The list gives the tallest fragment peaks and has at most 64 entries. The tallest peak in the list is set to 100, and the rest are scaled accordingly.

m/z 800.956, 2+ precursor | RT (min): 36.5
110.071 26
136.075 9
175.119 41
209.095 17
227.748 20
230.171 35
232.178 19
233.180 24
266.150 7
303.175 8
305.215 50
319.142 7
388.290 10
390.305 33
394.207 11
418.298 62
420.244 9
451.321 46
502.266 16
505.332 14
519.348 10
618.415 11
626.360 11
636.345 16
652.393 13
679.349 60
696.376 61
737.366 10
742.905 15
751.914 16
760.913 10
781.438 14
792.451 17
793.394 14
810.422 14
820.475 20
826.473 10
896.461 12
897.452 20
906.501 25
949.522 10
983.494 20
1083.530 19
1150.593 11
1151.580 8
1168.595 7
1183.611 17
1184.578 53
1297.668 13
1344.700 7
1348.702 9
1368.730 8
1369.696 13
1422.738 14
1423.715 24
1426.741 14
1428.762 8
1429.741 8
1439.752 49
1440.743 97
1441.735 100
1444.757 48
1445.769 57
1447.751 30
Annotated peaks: {"y1 +K[+304.2071]": 451.32, "y3 +SN": 652.39, "y4 +E": 781.44, "y5 +N[+0.9840]": 896.46, "y6 +S": 983.49, "y8 +SL": 1183.61, "b1 +[+304.2071]-I": 418.30, "b2 +S": 505.33, "b3 +L": 618.42, "b5 +SN[+0.9840]": 820.48, "b6 +E": 949.52, "b8 +SN": 1150.59, "a1": 390.31, "precursor-NH3++": 792.45, "whole tag": 305.22}
Sequence: [+304.2071]-ISLSN[+0.9840]ESNK[+304.2071]
ID confidence: 99%
PTMs: a TMTpro tag on the N-terminus, deamidation on N5 and a TMTpro tag on K9
Formula: C56[13C]14H119N13[15N]4O24
Theoretical neutral mass: 1599.8965 Da
Matched intensity: 24%
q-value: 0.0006
Precursor neutral mass: 1599.897 Da
Stretches of unproven order: S7-N8

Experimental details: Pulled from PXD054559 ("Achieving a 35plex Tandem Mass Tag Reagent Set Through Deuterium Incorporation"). The sample comes from Homo sapiens. The sample: material: cells. Proteolytic enzyme: trypsin. Dissociation method: HCD.